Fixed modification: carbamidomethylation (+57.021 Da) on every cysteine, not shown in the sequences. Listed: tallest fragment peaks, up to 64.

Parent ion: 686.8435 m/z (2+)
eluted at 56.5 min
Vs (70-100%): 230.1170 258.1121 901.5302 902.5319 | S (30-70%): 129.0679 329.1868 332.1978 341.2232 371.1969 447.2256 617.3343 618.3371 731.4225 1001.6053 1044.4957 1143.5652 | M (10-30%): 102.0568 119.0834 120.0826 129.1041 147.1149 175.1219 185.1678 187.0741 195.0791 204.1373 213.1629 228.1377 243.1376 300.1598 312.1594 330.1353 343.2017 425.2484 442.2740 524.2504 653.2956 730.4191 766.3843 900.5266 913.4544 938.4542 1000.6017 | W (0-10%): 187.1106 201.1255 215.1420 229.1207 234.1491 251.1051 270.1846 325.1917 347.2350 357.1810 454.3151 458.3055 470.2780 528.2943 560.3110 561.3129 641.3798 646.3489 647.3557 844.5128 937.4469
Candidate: TQVMFLESFDR (confident, 99%)
Chemical formula: C61H93N15O19S
Precursor mass error: +16.9 ppm
Intensity explained: 25%
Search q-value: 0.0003
Precursor neutral mass: 1371.672 Da
Order not shown by the fragments: T1-Q2, S8-D10
Fragment assignments: imm(E) at 102.0568; imm(F) at 120.0826; y1 at 175.1219; b2 at 230.1170; b3-NH3 at 312.1594; b3 at 329.1868; y4 at 524.2504; y5 at 653.2956; y6 at 766.3843; y7 at 913.4544; y8 at 1044.4957; y9 at 1143.5652

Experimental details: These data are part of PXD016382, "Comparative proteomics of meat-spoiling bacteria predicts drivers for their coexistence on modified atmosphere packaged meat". Sample conditions: material: bacterial cells; medium: meat simulation medium; time: exponential growth phase. Enzymatic digestion was performed using trypsin. Instrument: Q Exactive HF-X; fragmentation: HCD.